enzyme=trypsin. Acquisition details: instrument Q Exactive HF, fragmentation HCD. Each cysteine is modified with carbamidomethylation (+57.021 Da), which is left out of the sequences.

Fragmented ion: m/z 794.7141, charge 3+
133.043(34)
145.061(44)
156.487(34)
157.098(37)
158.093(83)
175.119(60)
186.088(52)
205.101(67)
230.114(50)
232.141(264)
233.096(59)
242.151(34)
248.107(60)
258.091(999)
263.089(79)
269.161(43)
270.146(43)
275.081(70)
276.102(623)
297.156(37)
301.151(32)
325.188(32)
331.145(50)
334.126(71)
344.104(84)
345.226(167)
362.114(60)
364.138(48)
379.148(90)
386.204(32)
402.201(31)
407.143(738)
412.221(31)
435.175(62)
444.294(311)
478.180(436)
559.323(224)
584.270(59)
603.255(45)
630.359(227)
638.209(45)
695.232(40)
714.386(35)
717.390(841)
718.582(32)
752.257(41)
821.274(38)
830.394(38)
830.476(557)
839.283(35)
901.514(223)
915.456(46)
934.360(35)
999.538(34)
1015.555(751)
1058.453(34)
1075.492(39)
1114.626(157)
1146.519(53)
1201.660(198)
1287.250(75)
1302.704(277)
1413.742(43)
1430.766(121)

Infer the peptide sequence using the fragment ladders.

The precursor, m/z 794.7141 with charge state 3+, has neutral mass 2381.120 Da.

The y ladder begins at 19.018 (water plus a proton) and is read from the C-terminus:
y1 175.119: +156.101 = R
y2 232.141: +57.022 = G
y3 345.226: +113.085 = L/I
y4 444.294: +99.068 = V
y5 559.323: +115.029 = D
y6 630.359: +71.036 = A
y7 717.390: +87.031 = S
y8 830.476: +113.086 = L/I
y9 901.514: +71.038 = A
y10 1015.555: +114.041 = N
y11 1114.626: +99.071 = V
y12 1201.660: +87.034 = S
y13 1302.704: +101.044 = T
y14 1430.766: +128.062 = Q
Difference between MH+ and the last y ion: 951.36 = a gap, left open

Here is the b series, read from the N-terminus and starting from a proton (1.007):
b 145.061: +144.054 = maybe G + S; order not shown
b 276.102: +131.041 = M
b 407.143: +131.041 = M
b 478.180: +71.037 = A
b 638.209: +160.029 = C(+57.02)
b 695.232: +57.023 = G
b 752.257: +57.025 = G
b 839.283: +87.026 = S

Joining the ladders at b 839.283 and y 1430.766: 113.09 = L/I

Sequence with mass gaps: <144.054>MMACGGSLQTSVNALSADVLGR. Leu and Ile weigh the same, so both are written L.

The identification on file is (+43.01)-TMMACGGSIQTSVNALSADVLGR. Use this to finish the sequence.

- (+43.01)-T: calculated 144.053, observed 144.054
Total: 2381.114 Da calculated, 2381.120 Da from the precursor.

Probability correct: 0.90
Fragment matches: y1 = 175.119, y2 = 232.141, y3 = 345.226, y4 = 444.294, y5 = 559.323, y6 = 630.359, y7 = 717.390, y8 = 830.476, y9 = 901.514, y10 = 1015.555, y11 = 1114.626, y12 = 1201.660, y13 = 1302.704, y14 = 1430.766, b1 = 145.061, b2 = 276.102, b3 = 407.143, b4 = 478.180, b5 = 638.209, b6 = 695.232, b7 = 752.257, b8 = 839.283, y1-NH3 = 158.093, y14-NH3 = 1413.742, b2-H2O = 258.091, b8-H2O = 821.274, b9-H2O = 934.360, a2 = 248.107, a3 = 379.148, NA internal = 186.088, QT internal = 230.114, IQ internal = 242.151, MM internal = 263.089, CGG internal = 275.081, SVN internal = 301.151, MMA internal = 334.126, CGGS internal = 362.114, GSIQ internal = 386.204, TSVN internal = 402.201, imm C(cam) = 133.043